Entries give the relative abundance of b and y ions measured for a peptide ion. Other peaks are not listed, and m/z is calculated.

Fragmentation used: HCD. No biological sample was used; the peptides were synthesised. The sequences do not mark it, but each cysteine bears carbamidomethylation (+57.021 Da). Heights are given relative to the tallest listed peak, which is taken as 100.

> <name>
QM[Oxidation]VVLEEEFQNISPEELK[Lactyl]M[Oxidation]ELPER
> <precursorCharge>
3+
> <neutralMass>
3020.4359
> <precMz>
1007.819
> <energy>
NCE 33
ProductMz,Intensity,Ion
175.119,30,y1
276.101,14,b2
375.170,13,b3
401.214,100,y3
474.238,14,b4
514.298,26,y4
587.322,10,b5
643.341,11,y5
716.365,11,b6
729.861,18,y11(2+)
773.377,4,y12(2+)
790.376,13,y6
845.407,12,b7
974.450,32,b8
990.492,15,y7
1103.577,6,y8
1121.518,8,b9
1232.619,8,y9
1249.577,4,b10
1361.662,4,y10
1458.714,38,y11
1545.746,30,y12
$$$$

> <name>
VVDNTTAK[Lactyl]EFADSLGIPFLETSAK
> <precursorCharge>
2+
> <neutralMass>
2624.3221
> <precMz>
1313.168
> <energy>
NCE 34
ProductMz,Intensity,Ion
147.113,2,y1
199.144,3,b2
218.150,2,y2
305.182,6,y3
314.171,2,b3
406.230,18,y4
428.214,1,b4
529.262,3,b5
535.272,11,y5
630.309,2,b6
648.356,9,y6
701.346,3,b7
795.425,3,y7
892.477,100,y8
901.463,3,b8
1005.562,5,y9
1030.505,3,b9
1062.583,20,y10
1175.667,4,y11
1262.699,9,y12
1377.726,9,y13
1448.763,6,y14
1595.832,7,y15
1724.874,5,y16
1924.990,2,y17
$$$$

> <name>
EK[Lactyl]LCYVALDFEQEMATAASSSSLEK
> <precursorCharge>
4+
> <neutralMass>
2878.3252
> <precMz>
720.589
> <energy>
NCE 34
ProductMz,Intensity,Ion
147.113,18,y1
195.123,2,y3(2+)
276.155,23,y2
330.166,42,b2
389.239,19,y3
443.250,40,b3
476.271,25,y4
563.304,26,y5
650.336,40,y6
656.308,3,y13(2+)
737.368,89,y7
808.405,100,y8
865.412,100,b6
879.442,75,y9
936.450,75,b7
980.490,82,y10
1051.527,47,y11
1182.567,42,y12
1311.610,14,y13
1439.668,3,y14
$$$$

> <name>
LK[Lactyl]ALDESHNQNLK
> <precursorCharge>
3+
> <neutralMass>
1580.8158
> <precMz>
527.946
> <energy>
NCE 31
ProductMz,Intensity,Ion
147.113,37,y1
260.197,9,y2
314.207,50,b2
374.240,3,y3
377.204,10,y6(2+)
385.245,20,b3
415.219,1,b7(2+)
420.720,8,y7(2+)
485.241,15,y8(2+)
498.329,1,b4
502.298,8,y4
540.770,1,b9(2+)
542.755,23,y9(2+)
599.297,32,y10(2+)
613.356,3,b5
616.341,19,y5
634.815,100,y11(2+)
661.820,2,b11(2+)
734.873,29,y12(2+)
742.398,2,b6
753.400,10,y6
840.432,9,y7
969.475,3,y8
1080.532,1,b9
1084.502,13,y9
1197.586,5,y10
1208.591,1,b10
1268.623,3,y11
1322.634,3,b11
$$$$

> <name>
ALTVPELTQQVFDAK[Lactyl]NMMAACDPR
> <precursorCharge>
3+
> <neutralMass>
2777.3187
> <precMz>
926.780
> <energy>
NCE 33
ProductMz,Intensity,Ion
175.119,6,y1
185.128,9,b2
272.172,100,y2
286.176,15,b3
385.245,2,b4
482.297,1,b5
611.340,1,b6
825.472,1,b8
1081.589,1,b10
1180.657,1,b11
1513.790,1,b14
$$$$

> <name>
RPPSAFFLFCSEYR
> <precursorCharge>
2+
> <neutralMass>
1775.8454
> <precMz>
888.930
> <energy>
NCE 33
ProductMz,Intensity,Ion
175.119,72,y1
338.182,100,y2
458.756,7,b8(2+)
467.225,5,y3
532.290,8,b9(2+)
554.257,10,y4
656.352,8,b6
714.288,10,y5
762.353,9,y12(2+)
803.420,15,b7
810.879,42,y13(2+)
861.356,14,y6
916.504,34,b8
974.440,13,y7
1063.572,33,b9
1121.508,17,y8
1223.603,11,b10
1268.577,5,y9
1310.635,9,b11
1339.614,10,y10
1426.646,15,y11
1439.678,50,b12
1523.699,41,y12
1602.741,15,b13
1620.752,67,y13
$$$$